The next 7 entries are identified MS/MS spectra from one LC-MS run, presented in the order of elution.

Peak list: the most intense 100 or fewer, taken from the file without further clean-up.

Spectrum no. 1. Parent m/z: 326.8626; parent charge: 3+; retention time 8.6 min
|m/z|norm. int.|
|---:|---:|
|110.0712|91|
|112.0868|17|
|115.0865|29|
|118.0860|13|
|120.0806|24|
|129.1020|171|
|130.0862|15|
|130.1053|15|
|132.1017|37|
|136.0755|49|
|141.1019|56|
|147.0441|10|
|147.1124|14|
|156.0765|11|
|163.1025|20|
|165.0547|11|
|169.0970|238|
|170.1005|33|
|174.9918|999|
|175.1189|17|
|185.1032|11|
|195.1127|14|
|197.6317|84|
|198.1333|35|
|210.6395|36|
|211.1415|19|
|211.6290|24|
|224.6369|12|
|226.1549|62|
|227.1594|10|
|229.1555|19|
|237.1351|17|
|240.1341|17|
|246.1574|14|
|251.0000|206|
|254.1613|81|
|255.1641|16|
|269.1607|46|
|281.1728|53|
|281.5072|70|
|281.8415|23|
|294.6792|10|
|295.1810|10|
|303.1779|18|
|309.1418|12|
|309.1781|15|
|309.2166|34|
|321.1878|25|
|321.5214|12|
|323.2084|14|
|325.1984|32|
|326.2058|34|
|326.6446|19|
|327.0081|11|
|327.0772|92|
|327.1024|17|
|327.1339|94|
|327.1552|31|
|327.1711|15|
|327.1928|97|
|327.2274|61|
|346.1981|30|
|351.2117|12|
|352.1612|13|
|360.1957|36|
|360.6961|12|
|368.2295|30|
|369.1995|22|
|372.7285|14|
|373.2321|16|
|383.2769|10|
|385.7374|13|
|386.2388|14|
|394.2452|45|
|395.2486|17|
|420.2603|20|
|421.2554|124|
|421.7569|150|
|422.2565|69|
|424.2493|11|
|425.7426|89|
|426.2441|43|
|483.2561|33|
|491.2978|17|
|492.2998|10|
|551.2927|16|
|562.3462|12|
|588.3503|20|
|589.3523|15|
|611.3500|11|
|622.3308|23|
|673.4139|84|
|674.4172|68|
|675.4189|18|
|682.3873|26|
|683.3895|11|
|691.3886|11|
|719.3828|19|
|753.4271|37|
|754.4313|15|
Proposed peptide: KPAAKDVHL (confidence 0.90)
Bonds covered: 8 of 8 | From protein: Protein O-glucosyltransferase 1 (POGLUT1, Q8NBL1) | Taxon: Homo sapiens | Stretches of unproven order: none
Identified fragments: {"110.0712": "H immonium", "132.1017": "y1", "226.1549": "b2", "227.1594": "b2 isotope", "269.1607": "y2", "321.1878": "p-NH3^3", "321.5214": "p-NH3^3 isotope", "368.2295": "b4", "425.7426": "y8^2", "426.2441": "y8^2 isotope", "483.2561": "y4", "611.3500": "b6", "682.3873": "y6", "683.3895": "y6 isotope", "753.4271": "y7", "754.4313": "y7 isotope"}

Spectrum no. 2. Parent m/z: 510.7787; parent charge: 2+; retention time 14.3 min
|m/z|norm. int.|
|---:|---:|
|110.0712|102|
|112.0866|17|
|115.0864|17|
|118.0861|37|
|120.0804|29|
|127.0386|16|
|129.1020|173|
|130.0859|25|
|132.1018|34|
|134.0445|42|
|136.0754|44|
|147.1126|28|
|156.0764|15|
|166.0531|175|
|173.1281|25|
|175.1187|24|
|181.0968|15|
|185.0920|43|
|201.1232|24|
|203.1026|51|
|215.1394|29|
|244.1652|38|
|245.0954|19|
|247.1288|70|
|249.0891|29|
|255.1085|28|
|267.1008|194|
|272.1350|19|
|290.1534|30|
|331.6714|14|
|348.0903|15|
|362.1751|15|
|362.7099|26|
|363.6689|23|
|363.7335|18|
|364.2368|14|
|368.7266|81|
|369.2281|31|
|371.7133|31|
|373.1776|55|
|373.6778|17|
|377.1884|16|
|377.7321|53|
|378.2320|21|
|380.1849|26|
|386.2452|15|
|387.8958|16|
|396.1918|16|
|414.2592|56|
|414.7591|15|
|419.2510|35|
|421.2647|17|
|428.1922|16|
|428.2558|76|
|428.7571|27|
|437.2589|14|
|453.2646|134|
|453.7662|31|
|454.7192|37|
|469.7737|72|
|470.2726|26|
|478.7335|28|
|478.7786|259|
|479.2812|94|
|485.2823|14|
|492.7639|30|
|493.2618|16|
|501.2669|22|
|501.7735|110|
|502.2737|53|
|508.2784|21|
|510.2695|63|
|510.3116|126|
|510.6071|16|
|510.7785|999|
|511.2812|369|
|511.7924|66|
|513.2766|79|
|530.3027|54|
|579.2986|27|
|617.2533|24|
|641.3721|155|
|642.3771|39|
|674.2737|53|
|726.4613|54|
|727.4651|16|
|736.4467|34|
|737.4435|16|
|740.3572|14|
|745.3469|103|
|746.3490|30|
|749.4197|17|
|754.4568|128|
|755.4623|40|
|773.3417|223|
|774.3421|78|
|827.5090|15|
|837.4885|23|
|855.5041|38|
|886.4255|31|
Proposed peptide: DRAAVKLTM[Oxidation] (confidence 0.99)
Bonds covered: 6 of 8 | From protein: Colorectal mutant cancer protein (MCC, P23508) | Taxon: Homo sapiens | Stretches of unproven order: A3-V5
Identified fragments: {"112.0866": "R-NH3 immonium", "166.0531": "y1", "203.1026": "y2-CH4SO", "249.0891": "y2-H2O", "255.1085": "b2-NH3", "267.1008": "y2", "272.1350": "b2", "362.1751": "y3-H2O", "368.7266": "b7-H2O^2", "369.2281": "b7-H2O^2 isotope", "377.7321": "b7^2", "378.2320": "b7^2 isotope", "380.1849": "y3", "419.2510": "b8-H2O^2", "421.2647": "y8-CH4SO^2", "428.2558": "b8^2", "428.7571": "b8^2 isotope", "453.2646": "y8^2", "453.7662": "y8^2 isotope", "478.7786": "p-CH4SO^2", "479.2812": "p-CH4SO^2 isotope", "485.2823": "a5", "501.7735": "p-H2O^2", "502.2737": "p-H2O^2 isotope", "508.2784": "y4", "510.7785": "p^2", "511.2812": "p^2 isotope", "513.2766": "b5", "641.3721": "b6", "642.3771": "b6 isotope", "726.4613": "a7", "727.4651": "a7 isotope", "736.4467": "b7-H2O", "737.4435": "b7-H2O isotope", "749.4197": "y7", "754.4568": "b7", "755.4623": "b7 isotope", "827.5090": "a8", "837.4885": "b8-H2O", "855.5041": "b8"}

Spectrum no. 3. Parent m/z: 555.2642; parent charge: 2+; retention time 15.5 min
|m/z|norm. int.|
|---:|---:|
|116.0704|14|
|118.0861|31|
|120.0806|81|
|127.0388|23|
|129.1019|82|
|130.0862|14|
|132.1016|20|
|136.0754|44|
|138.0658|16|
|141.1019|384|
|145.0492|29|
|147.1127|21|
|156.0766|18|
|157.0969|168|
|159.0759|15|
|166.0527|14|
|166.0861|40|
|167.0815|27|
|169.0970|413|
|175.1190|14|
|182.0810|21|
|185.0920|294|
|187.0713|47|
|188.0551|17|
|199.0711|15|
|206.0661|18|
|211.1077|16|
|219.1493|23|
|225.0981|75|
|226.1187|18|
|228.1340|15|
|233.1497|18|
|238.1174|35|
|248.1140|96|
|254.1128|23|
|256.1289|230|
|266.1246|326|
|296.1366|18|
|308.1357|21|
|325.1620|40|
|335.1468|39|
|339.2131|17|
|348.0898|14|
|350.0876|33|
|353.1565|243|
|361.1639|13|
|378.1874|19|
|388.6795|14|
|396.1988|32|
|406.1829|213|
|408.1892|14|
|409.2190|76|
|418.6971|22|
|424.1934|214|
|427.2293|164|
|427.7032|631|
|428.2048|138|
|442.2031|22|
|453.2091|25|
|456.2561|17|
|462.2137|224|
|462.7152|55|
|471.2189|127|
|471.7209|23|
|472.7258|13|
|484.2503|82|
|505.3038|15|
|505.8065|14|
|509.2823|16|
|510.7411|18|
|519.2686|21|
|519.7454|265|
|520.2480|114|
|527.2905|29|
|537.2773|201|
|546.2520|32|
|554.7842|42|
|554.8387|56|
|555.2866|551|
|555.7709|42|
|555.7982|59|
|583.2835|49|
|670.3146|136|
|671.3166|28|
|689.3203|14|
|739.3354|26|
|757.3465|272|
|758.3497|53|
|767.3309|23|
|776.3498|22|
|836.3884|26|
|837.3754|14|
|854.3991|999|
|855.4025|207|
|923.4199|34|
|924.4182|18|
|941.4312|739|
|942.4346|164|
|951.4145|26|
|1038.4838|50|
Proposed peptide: APSPSSSRSSF (confidence 0.98)
Bonds covered: 7 of 10 | From protein: Lysine-specific demethylase RSBN1L (RSBN1L, Q6PCB5) | Taxon: Homo sapiens | Stretches of unproven order: S7-S10
Identified fragments: {"120.0806": "F immonium", "141.1019": "a2", "157.0969": "internal-PS-CO", "166.0861": "y1", "167.0815": "internal-PS-H2O", "169.0970": "b2", "185.0920": "internal-PS", "228.1340": "a3", "238.1174": "b3-H2O", "256.1289": "b3", "418.6971": "y8-H2O^2", "427.7032": "y8^2", "428.2048": "y8^2 isotope", "462.2137": "y9-H2O^2", "462.7152": "y9-H2O^2 isotope", "471.2189": "y9^2", "471.7209": "y9^2 isotope", "510.7411": "y10-H2O^2", "519.7454": "y10^2", "520.2480": "y10^2 isotope", "583.2835": "y5", "670.3146": "y6", "671.3166": "y6 isotope", "739.3354": "y7-H2O", "757.3465": "y7", "758.3497": "y7 isotope", "836.3884": "y8-H2O", "837.3754": "y8-NH3", "854.3991": "y8", "855.4025": "y8 isotope", "923.4199": "y9-H2O", "924.4182": "y9-H2O isotope", "941.4312": "y9", "942.4346": "y9 isotope", "1038.4838": "y10"}

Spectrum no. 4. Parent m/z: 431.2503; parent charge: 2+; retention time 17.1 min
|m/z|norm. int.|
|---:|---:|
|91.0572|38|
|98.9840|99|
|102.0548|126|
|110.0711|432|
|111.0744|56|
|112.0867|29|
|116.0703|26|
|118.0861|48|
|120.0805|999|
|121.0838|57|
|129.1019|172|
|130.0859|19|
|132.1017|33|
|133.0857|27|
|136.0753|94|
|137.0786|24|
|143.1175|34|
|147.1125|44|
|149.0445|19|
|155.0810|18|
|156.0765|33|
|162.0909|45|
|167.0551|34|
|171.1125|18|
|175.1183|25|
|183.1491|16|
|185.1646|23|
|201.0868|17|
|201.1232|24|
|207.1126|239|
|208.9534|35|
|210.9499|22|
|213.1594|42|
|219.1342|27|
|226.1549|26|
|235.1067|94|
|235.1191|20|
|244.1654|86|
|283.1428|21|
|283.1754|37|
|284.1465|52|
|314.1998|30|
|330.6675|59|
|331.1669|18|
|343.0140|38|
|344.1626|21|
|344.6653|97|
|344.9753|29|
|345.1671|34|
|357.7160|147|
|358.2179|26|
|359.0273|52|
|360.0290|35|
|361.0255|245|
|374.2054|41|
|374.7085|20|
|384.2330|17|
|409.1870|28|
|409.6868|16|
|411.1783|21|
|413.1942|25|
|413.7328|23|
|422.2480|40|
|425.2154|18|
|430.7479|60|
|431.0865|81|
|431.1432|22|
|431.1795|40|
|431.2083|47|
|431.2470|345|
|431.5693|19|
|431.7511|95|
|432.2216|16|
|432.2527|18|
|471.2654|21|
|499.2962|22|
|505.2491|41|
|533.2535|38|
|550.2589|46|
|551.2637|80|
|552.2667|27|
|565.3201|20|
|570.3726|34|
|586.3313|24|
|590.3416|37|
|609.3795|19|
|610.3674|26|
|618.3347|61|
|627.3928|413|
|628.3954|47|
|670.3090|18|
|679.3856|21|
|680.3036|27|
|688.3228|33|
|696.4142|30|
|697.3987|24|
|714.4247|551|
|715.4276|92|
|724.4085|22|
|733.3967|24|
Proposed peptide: FSGGRIPK (confidence 0.99)
Bonds covered: 6 of 7 | From protein: Protein MCM10 homolog (MCM10, Q7L590) | Taxon: Homo sapiens | Stretches of unproven order: G4-R5
Identified fragments: {"112.0867": "R-NH3 immonium", "120.0805": "F immonium", "121.0838": "F immonium isotope", "129.1019": "y1-H2O", "130.0859": "y1-NH3", "147.1125": "y1", "207.1126": "a2", "226.1549": "y2-H2O", "235.1067": "b2", "244.1654": "y2", "314.1998": "y6^2", "357.7160": "y7^2", "358.2179": "y7^2 isotope", "384.2330": "internal-GGRI", "422.2480": "p-H2O^2", "431.2470": "p^2", "431.7511": "p^2 isotope", "432.2527": "p^2 2nd isotope", "505.2491": "b5", "570.3726": "y5", "590.3416": "a6", "610.3674": "y6-NH3", "618.3347": "b6", "627.3928": "y6", "628.3954": "y6 isotope", "696.4142": "y7-H2O", "697.3987": "y7-NH3", "714.4247": "y7", "715.4276": "y7 isotope"}

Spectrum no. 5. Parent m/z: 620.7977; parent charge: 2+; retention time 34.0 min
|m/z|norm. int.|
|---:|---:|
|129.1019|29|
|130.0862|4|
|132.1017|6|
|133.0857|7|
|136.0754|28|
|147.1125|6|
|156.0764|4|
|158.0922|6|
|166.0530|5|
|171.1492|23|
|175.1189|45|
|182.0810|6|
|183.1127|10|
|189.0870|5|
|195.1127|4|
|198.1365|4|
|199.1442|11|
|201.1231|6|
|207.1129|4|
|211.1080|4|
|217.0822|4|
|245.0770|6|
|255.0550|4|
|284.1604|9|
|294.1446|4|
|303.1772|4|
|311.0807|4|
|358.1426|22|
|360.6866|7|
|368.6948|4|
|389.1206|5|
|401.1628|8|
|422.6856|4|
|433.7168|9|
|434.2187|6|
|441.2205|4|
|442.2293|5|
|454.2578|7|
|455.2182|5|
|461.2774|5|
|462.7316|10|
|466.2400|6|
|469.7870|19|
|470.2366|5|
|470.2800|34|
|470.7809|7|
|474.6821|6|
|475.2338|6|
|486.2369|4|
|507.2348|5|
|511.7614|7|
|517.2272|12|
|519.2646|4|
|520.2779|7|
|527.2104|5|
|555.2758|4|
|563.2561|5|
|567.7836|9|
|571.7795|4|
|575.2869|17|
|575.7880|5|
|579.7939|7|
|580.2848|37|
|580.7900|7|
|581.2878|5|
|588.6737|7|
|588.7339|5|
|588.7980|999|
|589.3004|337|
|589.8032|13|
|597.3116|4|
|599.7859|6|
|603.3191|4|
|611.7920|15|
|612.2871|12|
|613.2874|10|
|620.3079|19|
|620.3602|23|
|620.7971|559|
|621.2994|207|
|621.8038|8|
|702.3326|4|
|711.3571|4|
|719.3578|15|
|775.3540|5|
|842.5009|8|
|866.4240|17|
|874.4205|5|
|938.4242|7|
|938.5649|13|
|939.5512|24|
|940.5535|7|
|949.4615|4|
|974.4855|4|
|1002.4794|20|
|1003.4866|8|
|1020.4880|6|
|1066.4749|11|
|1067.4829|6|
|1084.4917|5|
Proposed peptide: [Gln->pyro-Glu]-QVM[Oxidation]FRNYQR (confidence 0.90)
Bonds covered: 7 of 8 | From protein: Chromodomain-helicase-DNA-binding protein 4 (CHD4, Q14839) | Taxon: Homo sapiens | Stretches of unproven order: Q1-V2
Identified fragments: {"136.0754": "Y immonium", "158.0922": "y1-NH3", "175.1189": "y1", "183.1127": "a2", "211.1080": "b2", "294.1446": "b3-CH4SO", "303.1772": "y2", "358.1426": "b3", "368.6948": "y5^2", "433.7168": "y6-NH3^2", "434.2187": "y6-NH3^2 isotope", "442.2293": "y6^2", "466.2400": "y3", "507.2348": "y7-NH3^2", "563.2561": "y4-NH3", "580.2848": "y4", "581.2878": "y4 isotope", "588.7980": "p-CH4SO^2", "589.3004": "p-CH4SO^2 isotope", "589.8032": "p-CH4SO^2 2nd isotope", "597.3116": "b5-CH4SO", "611.7920": "p-H2O^2", "620.7971": "p^2", "621.2994": "p^2 isotope", "621.8038": "p^2 2nd isotope", "711.3571": "b6-CH4SO", "719.3578": "y5-NH3", "775.3540": "b6", "866.4240": "y6-NH3", "874.4205": "b7-CH4SO", "938.4242": "b7", "1002.4794": "b8-CH4SO", "1003.4866": "b8-CH4SO isotope", "1066.4749": "b8", "1067.4829": "b8 isotope"}

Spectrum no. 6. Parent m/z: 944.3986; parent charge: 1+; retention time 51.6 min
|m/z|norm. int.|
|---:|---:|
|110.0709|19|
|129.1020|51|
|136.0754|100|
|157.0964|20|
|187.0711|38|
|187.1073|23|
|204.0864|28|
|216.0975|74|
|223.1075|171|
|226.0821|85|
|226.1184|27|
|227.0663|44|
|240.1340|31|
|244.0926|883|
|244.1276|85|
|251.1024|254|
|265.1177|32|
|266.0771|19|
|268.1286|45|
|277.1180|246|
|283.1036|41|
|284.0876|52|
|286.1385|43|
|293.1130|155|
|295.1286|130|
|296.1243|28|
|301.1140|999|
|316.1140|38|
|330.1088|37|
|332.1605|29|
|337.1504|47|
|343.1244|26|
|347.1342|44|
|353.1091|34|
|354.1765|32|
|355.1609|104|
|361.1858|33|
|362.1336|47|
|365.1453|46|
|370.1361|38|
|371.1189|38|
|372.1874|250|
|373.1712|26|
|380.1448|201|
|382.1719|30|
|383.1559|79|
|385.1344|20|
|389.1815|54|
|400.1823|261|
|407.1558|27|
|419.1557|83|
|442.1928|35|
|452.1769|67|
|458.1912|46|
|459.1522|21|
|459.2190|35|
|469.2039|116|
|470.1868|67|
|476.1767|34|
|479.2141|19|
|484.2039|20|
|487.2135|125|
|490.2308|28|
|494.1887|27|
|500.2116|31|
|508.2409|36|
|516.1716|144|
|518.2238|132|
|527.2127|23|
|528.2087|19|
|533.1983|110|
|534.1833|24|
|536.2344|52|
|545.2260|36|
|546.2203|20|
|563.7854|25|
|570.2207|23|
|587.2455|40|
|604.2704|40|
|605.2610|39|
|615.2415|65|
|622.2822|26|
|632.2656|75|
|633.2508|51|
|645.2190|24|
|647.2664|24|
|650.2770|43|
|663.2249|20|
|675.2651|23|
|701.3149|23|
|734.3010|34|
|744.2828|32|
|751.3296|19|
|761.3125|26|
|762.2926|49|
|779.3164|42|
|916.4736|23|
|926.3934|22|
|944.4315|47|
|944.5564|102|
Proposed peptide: NEGVSYEF (confidence 0.99)
Bonds covered: 6 of 7 | From protein: Signal-induced proliferation-associated 1-like protein 1 (SIPA1L1, O43166) | Taxon: Homo sapiens | Stretches of unproven order: N1-E2
Identified fragments: {"129.1020": "internal-GV-CO", "136.0754": "Y immonium", "157.0964": "internal-GV", "187.0711": "internal-EG", "187.1073": "internal-VS", "216.0975": "a2", "223.1075": "internal-SY-CO", "226.1184": "internal-GVS-H2O", "244.0926": "b2", "244.1276": "internal-GVS", "251.1024": "internal-SY", "265.1177": "internal-YE-CO", "268.1286": "internal-EGV-H2O", "277.1180": "y2-H2O", "286.1385": "internal-EGV", "293.1130": "internal-YE", "295.1286": "y2", "301.1140": "b3", "362.1336": "internal-SYE-H2O", "372.1874": "a4", "373.1712": "internal-EGVS", "380.1448": "internal-SYE", "382.1719": "b4-H2O", "383.1559": "b4-NH3", "400.1823": "b4", "458.1912": "y3", "459.2190": "a5", "469.2039": "b5-H2O", "470.1868": "b5-NH3", "479.2141": "internal-VSYE", "487.2135": "b5", "527.2127": "y4-H2O", "545.2260": "y4", "622.2822": "a6", "632.2656": "b6-H2O", "633.2508": "b6-NH3", "650.2770": "b6", "701.3149": "y6", "751.3296": "a7", "761.3125": "b7-H2O", "762.2926": "b7-NH3", "779.3164": "b7", "926.3934": "p-H2O"}

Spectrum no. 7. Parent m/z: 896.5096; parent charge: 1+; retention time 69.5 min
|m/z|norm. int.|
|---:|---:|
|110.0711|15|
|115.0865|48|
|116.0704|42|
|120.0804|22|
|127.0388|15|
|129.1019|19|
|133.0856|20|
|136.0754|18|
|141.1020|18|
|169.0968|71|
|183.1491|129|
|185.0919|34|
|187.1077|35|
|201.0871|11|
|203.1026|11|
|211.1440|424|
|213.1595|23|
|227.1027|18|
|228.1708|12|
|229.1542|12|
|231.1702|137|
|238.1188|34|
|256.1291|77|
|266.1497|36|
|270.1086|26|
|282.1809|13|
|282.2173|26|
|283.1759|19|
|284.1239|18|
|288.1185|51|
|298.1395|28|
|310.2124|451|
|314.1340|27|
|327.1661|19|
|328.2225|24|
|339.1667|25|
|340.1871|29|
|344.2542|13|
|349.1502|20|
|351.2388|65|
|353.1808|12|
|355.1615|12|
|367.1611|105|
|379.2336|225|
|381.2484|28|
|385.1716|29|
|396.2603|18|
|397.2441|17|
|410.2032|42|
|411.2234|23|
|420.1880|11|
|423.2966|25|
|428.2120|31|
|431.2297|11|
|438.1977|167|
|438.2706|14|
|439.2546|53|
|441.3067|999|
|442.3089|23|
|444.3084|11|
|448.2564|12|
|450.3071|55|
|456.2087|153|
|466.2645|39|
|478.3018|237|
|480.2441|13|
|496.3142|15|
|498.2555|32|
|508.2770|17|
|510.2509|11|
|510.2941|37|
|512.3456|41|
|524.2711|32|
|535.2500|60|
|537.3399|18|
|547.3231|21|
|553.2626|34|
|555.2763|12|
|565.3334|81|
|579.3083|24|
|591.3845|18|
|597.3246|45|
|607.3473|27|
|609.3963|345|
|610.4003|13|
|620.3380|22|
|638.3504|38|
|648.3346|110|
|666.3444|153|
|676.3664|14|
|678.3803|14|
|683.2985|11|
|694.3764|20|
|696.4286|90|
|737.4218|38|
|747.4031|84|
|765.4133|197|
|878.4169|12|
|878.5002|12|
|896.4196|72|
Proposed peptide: EASPAPLVL (confidence 0.99)
Bonds covered: 7 of 8 | From protein: Leucine-rich repeat and fibronectin type-III domain-containing protein 4 (LRFN4, Q6PJG9) | Taxon: Homo sapiens | Stretches of unproven order: E1-A2
Identified fragments: {"141.1020": "internal-PA-CO", "169.0968": "internal-PA", "183.1491": "internal-PL-CO", "185.0919": "internal-SP", "201.0871": "b2", "211.1440": "internal-PL", "213.1595": "y2-H2O", "231.1702": "y2", "238.1188": "internal-ASP-H2O", "256.1291": "internal-ASP", "266.1497": "internal-PAP", "282.1809": "internal-APL", "288.1185": "b3", "310.2124": "internal-PLV", "327.1661": "internal-ASPA", "344.2542": "y3", "353.1808": "internal-SPAP", "367.1611": "b4-H2O", "379.2336": "internal-PAPL", "381.2484": "internal-APLV", "385.1716": "b4", "423.2966": "y4-H2O", "428.2120": "a5", "438.1977": "b5-H2O", "441.3067": "y4", "442.3089": "y4 isotope", "456.2087": "b5", "478.3018": "internal-PAPLV", "512.3456": "y5", "535.2500": "b6-H2O", "553.2626": "b6", "609.3963": "y6", "610.4003": "y6 isotope", "638.3504": "a7", "648.3346": "b7-H2O", "666.3444": "b7", "696.4286": "y7", "737.4218": "a8", "747.4031": "b8-H2O", "765.4133": "b8", "878.5002": "p-H2O"}

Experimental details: Sample source (organism): Homo sapiens. The study tests how the acetonitrile concentration used to elute MHC class I ligands from C18 cartridges changes which ligands are recovered, including modified peptides and allele-specific ligands. Immunoprecipitated MHC eluates from one cell line lysate were split and eluted with 5%, 20%, 35%, 50% acetonitrile or a sequential mix. The data also support a new MHC class I ligand prediction algorithm. Sample conditions: strain: LP-1; material: cell line MHC class I immunopeptides; extract: 20% acetonitrile C18 elution. No protease was added before measurement. Run on Q Exactive, fragmented with HCD.